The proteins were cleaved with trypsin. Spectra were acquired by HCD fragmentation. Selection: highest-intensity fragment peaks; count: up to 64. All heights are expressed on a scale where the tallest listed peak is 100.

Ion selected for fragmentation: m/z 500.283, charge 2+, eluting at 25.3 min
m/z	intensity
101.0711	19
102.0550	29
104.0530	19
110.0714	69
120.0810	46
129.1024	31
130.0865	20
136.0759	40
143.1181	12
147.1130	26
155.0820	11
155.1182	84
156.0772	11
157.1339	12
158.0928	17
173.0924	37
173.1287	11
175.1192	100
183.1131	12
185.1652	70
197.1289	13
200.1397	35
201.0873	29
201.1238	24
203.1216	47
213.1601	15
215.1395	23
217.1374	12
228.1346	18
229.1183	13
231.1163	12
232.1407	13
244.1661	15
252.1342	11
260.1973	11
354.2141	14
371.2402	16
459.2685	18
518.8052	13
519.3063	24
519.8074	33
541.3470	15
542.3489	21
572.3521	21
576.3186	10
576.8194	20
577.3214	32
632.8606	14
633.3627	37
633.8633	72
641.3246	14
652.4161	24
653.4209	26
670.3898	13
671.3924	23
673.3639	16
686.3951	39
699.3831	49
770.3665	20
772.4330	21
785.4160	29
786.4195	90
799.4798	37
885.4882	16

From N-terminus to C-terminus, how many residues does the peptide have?
It has 9 residues.

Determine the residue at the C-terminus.
Arginine, R.

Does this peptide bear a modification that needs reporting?
No modifications to list.

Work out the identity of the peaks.
175.1192 is y1 | 459.2685 is y4 | 572.3521 is y5 | 686.3951 is y6 | 799.4798 is y7 | 201.0873 is b2 | 158.0928 is y1-NH3 | 173.0924 is a2 | 102.0550 is E immonium

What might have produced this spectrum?
AELNLNAVR
P(correct): 99%

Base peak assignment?
The signal at m/z 175.1192 corresponds to y1, namely the last residue (R), charge 1+.

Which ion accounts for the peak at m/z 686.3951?
The annotation at m/z 686.3951 is y6, which stands for the last 6 residues (NLNAVR), charge 1+.